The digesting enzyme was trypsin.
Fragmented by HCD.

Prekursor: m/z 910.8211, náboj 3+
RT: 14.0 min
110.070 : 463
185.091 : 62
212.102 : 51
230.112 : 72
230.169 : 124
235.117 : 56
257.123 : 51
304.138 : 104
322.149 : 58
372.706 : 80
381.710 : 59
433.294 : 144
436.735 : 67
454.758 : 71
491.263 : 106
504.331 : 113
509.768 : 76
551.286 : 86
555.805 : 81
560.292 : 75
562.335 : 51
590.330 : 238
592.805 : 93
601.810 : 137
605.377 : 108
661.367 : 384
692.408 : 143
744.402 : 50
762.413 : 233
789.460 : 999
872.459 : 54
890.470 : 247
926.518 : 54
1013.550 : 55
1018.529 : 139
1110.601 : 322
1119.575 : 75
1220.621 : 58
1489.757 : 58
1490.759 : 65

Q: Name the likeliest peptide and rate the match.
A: [TMT6plex]-SSSVATQQTTLSSIPSHPSTAGK[TMT6plex] (confidence 0.99)

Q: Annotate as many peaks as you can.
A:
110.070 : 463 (imm H)
185.091 : 62 (PS internal)
212.102 : 51 (TQ-H2O internal)
230.112 : 72 (TQ internal)
230.169 : 124 (whole tag)
235.117 : 56 (HP internal)
257.123 : 51 (QQ internal)
304.138 : 104 (PSH-H2O internal)
322.149 : 58 (PSH internal)
372.706 : 80 (?)
381.710 : 59 (?)
433.294 : 144 (y2)
436.735 : 67 (?)
454.758 : 71 (y7-H2O^2)
491.263 : 106 (b3)
504.331 : 113 (y3)
509.768 : 76 (?)
551.286 : 86 (?)
555.805 : 81 (y9^2)
560.292 : 75 (?)
562.335 : 51 (a4)
590.330 : 238 (b4)
592.805 : 93 (?)
601.810 : 137 (?)
605.377 : 108 (y4)
661.367 : 384 (b5)
692.408 : 143 (y5)
744.402 : 50 (b6-H2O)
762.413 : 233 (b6)
789.460 : 999 (y6)
872.459 : 54 (b7-H2O)
890.470 : 247 (b7)
926.518 : 54 (y7)
1013.550 : 55 (y8)
1018.529 : 139 (b8)
1110.601 : 322 (y9)
1119.575 : 75 (b9)
1220.621 : 58 (b10)
1489.757 : 58 (b13-H2O)
1490.759 : 65 (b13-H2O 13C)

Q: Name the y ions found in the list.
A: y2, y3, y4, y5, y6, y7, y8 and y9.

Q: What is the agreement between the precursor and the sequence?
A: The calculated m/z comes out at 910.8273, for an error of -6.8 ppm.